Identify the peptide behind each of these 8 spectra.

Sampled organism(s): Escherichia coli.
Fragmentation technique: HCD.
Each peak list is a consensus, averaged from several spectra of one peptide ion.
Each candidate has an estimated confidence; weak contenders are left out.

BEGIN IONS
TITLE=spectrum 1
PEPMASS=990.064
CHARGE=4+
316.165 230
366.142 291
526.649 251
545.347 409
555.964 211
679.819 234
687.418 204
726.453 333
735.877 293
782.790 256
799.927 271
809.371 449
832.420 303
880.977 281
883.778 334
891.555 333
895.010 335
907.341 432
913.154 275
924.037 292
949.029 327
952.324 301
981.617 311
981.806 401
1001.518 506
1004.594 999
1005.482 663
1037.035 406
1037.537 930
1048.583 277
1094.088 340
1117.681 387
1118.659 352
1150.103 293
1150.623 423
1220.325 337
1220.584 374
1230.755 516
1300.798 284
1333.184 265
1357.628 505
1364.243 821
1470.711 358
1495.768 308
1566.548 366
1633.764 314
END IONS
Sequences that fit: {"IAKVGFFAGILLPAFILIALAAIYLHSGAPVAIEM(ox)DSK": 0.90}
Fragment matches: y7 (809.371), y9 (1005.482), y12 (1220.584), y13 (1357.628), y14 (1470.711), y14^2 (735.877), y15 (1633.764), y19^2 (1001.518), y20^2 (1037.035), y22^2 (1150.103), y26^2 (1364.243), b10 (1004.594), b11 (1117.681), b12 (1230.755), b25^2 (1300.798), internal-PAF (316.165), y20^2 iso1 (1037.537), y22^2 iso1 (1150.623)

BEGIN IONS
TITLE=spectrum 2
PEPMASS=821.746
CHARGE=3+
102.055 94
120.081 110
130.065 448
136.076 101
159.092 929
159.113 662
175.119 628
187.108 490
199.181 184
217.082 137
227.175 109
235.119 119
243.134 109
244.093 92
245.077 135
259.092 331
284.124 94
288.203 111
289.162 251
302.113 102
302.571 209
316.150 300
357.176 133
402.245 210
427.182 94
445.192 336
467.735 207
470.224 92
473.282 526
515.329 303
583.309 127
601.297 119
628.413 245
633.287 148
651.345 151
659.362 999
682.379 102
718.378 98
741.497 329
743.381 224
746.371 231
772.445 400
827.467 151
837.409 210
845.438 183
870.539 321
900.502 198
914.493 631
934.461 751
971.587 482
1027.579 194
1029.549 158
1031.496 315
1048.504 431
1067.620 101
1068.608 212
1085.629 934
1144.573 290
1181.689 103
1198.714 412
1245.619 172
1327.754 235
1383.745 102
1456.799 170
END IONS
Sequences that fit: {"ILSDWLVIEC(cam)SVNPGETFLDR": 0.90}
Fragment matches: y1 (175.119), y5 (651.345), y7 (837.409), y8 (934.461), y8^2 (467.735), y9 (1048.504), b2 (227.175), b7 (827.467), a2 (199.181), internal-PGE (284.124), internal-LSD (316.150), imm E (102.055), imm F (120.081), imm W (159.092)

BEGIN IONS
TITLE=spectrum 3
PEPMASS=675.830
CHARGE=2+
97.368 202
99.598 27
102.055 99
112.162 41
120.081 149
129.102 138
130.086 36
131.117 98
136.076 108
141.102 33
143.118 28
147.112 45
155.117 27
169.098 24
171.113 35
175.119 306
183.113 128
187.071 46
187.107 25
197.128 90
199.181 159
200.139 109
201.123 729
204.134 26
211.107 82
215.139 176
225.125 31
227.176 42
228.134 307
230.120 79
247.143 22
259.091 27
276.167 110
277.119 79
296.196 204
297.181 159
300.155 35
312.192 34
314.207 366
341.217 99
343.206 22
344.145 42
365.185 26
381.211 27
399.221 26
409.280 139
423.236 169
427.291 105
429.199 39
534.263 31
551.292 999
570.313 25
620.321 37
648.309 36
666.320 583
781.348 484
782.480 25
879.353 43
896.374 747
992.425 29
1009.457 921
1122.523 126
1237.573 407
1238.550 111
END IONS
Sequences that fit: {"IN(deam)LLDDN(deam)QFTR": 0.99}
Fragment matches: y1 (175.119), y2 (276.167), y3 (423.236), y4 (551.292), y5 (666.320), y6 (781.348), y7 (896.374), y8 (1009.457), y10 (1237.573), b5 (570.313), y4-NH3 (534.263), y5-H2O (648.309), y7-NH3 (879.353), y8-NH3 (992.425), b2-H2O (211.107), a2 (201.123), a3 (314.207), internal-LL-CO (199.181), internal-LL (227.176), internal-LDD (344.145), imm F (120.081)

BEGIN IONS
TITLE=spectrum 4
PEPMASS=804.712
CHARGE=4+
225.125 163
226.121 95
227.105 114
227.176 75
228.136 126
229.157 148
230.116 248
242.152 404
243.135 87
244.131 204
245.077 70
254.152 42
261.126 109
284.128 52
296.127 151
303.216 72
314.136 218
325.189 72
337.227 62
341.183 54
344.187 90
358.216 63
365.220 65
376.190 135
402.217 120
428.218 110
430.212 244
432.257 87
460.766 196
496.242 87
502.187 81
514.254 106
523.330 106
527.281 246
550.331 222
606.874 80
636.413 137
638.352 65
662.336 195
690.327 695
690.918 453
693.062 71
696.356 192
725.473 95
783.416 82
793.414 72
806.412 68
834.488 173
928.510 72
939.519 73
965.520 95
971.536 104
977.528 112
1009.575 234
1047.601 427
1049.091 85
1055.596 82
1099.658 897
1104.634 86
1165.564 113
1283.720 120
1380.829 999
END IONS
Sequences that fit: {"IQPIAISASGALPDTLSSLPALPSLEGLTVRK": 0.90}
Fragment matches: y2 (303.216), y6^2 (337.227), y10 (1099.658), y10^2 (550.331), y11^2 (606.874), y13 (1380.829), y13^2 (690.918), y16^2 (834.488), y20^2 (1047.601), b2 (242.152), b5 (523.330), b6 (636.413), b11 (1009.575), b2-NH3 (225.125), internal-QP (226.121), internal-LE (243.135), internal-PDT-H2O (296.127), internal-PDT (314.136), internal-PDTLS (514.254)

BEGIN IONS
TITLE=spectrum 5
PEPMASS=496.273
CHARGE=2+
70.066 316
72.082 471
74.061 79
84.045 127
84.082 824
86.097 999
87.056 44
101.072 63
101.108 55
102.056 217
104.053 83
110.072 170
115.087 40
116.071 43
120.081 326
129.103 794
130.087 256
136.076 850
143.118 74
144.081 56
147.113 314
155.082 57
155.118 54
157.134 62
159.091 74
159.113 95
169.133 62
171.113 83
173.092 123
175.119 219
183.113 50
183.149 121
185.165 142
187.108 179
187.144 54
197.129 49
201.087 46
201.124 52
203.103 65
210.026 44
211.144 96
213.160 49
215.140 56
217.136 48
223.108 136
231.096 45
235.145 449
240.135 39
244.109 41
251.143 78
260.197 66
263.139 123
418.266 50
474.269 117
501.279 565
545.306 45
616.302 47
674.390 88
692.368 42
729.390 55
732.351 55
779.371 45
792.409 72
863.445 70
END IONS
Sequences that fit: {"KAGWMSALK": 0.99}
Fragment matches: y1 (147.113), y2 (260.197), y4 (418.266), y7 (792.409), y8 (863.445), b7 (732.351), y1-H2O (129.103), y1-NH3 (130.087), y4-NH3^2 (201.124), b2-NH3 (183.113), b3-NH3 (240.135), a1 (101.108), imm K-NH3 (84.082), imm L/I (86.097), imm M (104.053), imm W (159.091)

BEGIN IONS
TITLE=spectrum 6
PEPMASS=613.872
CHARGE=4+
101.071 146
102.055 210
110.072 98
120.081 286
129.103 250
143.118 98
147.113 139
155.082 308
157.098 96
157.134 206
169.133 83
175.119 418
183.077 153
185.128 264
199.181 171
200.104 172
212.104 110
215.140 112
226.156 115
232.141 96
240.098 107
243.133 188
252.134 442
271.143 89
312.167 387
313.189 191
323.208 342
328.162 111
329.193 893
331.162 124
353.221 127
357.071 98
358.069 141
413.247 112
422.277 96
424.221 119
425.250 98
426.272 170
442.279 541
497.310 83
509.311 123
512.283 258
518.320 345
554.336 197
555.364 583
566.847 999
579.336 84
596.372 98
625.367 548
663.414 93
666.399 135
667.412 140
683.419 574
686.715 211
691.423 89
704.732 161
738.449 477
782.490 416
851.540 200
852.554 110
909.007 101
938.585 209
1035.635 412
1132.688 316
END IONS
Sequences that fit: {"IAAQGIAILLEAGVPPGVVQLLPGR": 0.99}
Fragment matches: y1 (175.119), y2 (232.141), y3 (329.193), y4 (442.279), y5 (555.364), y6 (683.419), y7 (782.490), y9 (938.585), y10 (1035.635), y10^2 (518.320), y11 (1132.688), y11^2 (566.847), b2 (185.128), b6 (554.336), b7 (625.367), b8 (738.449), b9 (851.540), y3-NH3 (312.167), y4-NH3 (425.250), y6-NH3 (666.399), b5-NH3 (424.221), a2 (157.134), internal-GV-CO (129.103), internal-PG (155.082), internal-GV (157.098), internal-AQ (200.104), internal-LE-CO (215.140), internal-LE (243.133), internal-PPG (252.134), internal-AAQ (271.143), internal-AAQG (328.162), internal-PGVV (353.221), imm Q (101.071), imm E (102.055), b9 iso1 (852.554)

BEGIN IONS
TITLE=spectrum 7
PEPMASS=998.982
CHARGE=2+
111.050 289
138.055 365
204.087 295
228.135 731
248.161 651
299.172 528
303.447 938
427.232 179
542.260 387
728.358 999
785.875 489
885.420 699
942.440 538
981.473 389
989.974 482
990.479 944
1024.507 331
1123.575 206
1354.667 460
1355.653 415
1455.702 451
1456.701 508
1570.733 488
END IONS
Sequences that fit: {"INAQN(deam)TGSSGEYREQITK": 0.90}
Fragment matches: y2 (248.161), y9 (1123.575), y12 (1354.667), y13 (1455.702), y13^2 (728.358), y14 (1570.733), y14^2 (785.875), y16^2 (885.420), y17^2 (942.440), b2 (228.135), b3 (299.172), b4 (427.232), b5 (542.260), precursor-H2O^2 (989.974), precursor-NH3^2 (990.479), y12 iso1 (1355.653), y13 iso1 (1456.701)

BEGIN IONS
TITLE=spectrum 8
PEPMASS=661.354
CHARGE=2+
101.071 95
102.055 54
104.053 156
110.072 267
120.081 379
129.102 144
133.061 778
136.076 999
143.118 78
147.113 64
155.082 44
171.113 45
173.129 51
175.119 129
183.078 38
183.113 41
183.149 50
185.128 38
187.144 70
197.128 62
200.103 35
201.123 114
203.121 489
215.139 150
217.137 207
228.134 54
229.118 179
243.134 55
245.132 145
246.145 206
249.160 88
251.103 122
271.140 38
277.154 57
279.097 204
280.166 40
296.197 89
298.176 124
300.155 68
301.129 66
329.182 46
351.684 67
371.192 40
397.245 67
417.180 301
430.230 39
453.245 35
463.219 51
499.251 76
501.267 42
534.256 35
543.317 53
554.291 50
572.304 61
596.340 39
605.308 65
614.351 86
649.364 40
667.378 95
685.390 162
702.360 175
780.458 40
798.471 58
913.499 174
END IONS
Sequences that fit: {"ITTVQAAIDYIN": 0.99}
Fragment matches: y1 (133.061), y2 (246.145), b2 (215.139), b5 (543.317), b6 (614.351), b7 (685.390), b8 (798.471), b9 (913.499), y2-H2O (228.134), y2-NH3 (229.118), b2-H2O (197.128), b3-H2O (298.176), b4-H2O (397.245), b6-H2O (596.340), b7-H2O (667.378), b8-H2O (780.458), a2 (187.144), internal-TV-CO (173.129), internal-TV-H2O (183.113), internal-AI (185.128), internal-QA (200.103), internal-TV (201.123), internal-YI-CO (249.160), internal-DY-CO (251.103), internal-QAA (271.140), internal-YI (277.154), internal-DY (279.097), internal-AID (300.155), internal-TVQ (329.182), internal-AAID (371.192), internal-TTVQ (430.230), internal-AIDY (463.219), imm Q (101.071), imm Y (136.076)